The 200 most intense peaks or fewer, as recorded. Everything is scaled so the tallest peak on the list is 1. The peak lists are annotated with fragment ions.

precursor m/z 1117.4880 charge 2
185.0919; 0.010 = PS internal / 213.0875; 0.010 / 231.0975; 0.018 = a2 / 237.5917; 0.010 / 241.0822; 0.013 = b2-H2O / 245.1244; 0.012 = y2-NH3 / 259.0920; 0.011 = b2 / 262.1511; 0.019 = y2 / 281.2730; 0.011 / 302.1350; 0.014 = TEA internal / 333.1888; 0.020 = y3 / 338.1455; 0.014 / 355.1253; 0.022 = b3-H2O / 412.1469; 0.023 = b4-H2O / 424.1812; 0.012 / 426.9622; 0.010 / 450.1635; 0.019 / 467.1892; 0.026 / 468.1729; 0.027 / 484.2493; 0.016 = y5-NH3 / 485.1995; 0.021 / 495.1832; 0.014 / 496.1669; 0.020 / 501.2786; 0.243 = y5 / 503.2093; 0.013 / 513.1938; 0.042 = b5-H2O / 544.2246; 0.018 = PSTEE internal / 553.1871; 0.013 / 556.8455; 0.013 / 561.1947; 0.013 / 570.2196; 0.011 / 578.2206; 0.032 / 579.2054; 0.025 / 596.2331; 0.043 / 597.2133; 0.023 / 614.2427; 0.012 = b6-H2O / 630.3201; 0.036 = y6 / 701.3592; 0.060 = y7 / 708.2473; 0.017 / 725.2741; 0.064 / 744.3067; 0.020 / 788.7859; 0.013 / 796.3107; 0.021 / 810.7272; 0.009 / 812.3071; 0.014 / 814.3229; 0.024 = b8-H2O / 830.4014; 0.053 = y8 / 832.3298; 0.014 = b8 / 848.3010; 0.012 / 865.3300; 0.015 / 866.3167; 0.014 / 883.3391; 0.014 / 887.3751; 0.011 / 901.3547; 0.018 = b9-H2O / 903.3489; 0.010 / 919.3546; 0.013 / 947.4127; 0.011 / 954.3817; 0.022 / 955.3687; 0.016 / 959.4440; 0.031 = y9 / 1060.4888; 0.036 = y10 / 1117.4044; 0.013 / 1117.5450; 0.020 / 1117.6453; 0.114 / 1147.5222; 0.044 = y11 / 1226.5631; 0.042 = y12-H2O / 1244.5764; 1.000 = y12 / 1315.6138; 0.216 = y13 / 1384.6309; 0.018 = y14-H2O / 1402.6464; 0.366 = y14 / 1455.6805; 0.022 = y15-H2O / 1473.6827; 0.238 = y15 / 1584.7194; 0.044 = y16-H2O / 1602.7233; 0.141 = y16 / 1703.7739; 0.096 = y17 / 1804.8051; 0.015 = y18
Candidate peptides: {"EENGTTEASAPSTEEAEPAASR": 0.99}
Cleavages seen: 17 of 21 | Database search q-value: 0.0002 | From protein: General transcriptional corepressor CYC8 (CYC8, P14922) | Protein positions: 878-899 | Species: Saccharomyces cerevisiae

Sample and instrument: Sample origin: Saccharomyces cerevisiae. Sample conditions: material: affinity pull-down eluate. Digestion was done with trypsin. Measured on Orbitrap Fusion Lumos. The software merged each recognised isotope cluster into one peak at charge 1.